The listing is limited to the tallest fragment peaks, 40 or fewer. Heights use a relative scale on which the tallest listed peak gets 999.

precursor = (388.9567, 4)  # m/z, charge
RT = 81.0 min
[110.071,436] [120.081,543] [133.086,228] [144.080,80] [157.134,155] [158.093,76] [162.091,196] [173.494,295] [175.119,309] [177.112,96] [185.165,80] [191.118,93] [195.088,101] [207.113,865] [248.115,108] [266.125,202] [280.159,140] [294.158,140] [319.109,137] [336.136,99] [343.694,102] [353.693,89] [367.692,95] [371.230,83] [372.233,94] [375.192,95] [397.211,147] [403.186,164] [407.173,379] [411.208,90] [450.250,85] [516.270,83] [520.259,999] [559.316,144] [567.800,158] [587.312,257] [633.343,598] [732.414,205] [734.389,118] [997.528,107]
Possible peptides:
1. SFALHGAHVILAC(cm)R (99%)
PTMs: carboxymethylation on C13 | Elemental formula: C69H109N21O18S | Theoretical neutral mass: 1551.7980 Da | Precursor mass error: -0.2 ppm | Intensity explained: 65% | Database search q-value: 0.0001 | Protein's organism: Homo sapiens | Order taken from the database: S1-L4, G6-H8
Labelled peaks: 520.259 [y4]; 207.113 [a2]; 633.343 [y5]; 120.081 [F immonium]; 110.071 [H immonium]; 407.173 [y3]; 175.119 [y1]; 732.414 [y6]; 266.125 [int(HGA)]; 403.186 [int(HGAH)]; 567.800 [y10++]; 319.109 [y2-NH3]; 997.528 [y9]; 195.088 [int(HG)]; 336.136 [y2]; 411.208 [b8++]; 158.093 [y1-NH3]

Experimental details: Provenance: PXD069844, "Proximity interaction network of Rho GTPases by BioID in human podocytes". Species of origin: Homo sapiens. Proteolysis: trypsin. The instrument in this experiment was Orbitrap Fusion.